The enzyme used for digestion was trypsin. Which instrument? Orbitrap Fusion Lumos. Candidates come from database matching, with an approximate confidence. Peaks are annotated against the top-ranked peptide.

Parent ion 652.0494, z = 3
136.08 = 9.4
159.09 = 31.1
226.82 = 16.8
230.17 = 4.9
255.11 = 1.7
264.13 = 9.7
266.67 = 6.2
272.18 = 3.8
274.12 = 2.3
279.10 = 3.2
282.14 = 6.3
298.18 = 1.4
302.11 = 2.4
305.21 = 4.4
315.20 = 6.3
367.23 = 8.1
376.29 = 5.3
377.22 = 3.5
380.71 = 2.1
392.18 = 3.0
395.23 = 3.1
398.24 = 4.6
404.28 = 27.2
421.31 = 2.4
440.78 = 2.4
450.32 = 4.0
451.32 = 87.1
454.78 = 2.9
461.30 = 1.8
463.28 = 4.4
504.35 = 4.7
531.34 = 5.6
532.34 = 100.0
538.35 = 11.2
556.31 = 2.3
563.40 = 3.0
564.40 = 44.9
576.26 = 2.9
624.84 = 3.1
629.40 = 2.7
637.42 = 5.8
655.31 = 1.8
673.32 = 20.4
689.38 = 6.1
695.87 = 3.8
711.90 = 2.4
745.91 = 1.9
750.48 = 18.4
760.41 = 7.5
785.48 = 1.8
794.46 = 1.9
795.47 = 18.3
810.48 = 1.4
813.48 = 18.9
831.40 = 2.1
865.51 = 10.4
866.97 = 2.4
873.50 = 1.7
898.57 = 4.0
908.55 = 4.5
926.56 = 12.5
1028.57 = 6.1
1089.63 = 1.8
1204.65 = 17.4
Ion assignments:
451.32 → y1
564.40 → y2
750.48 → y3
865.51 → y4
1028.57 → y5
711.90 → y9(2+)
404.28 → b1
532.34 → b2
629.40 → b3
813.48 → b5
926.56 → b6
1089.63 → b7
1204.65 → b8
367.23 → y3-17(2+)
795.47 → b5-18
908.55 → b6-18
376.29 → a1
504.35 → a2
785.48 → a5
898.57 → a6
264.13 → internal-PPS-18
274.12 → internal-DW-28
279.10 → internal-YD
282.14 → internal-PPS
298.18 → internal-PSI
302.11 → internal-DW
392.18 → internal-IYD
395.23 → internal-PPSI
576.26 → internal-PSIYD
673.32 → internal-PPSIYD
136.08 → imm Y
159.09 → imm W
305.21 → whole tag
Assignment: (+304.21)-VQPPSIYDWIK(+304.21)
Certainty: almost certain
Other possibilities: none
Cleavages seen: 9 of 10 | Observed mass: 1953.126 Da | Residues the ladder does not order: P4-S5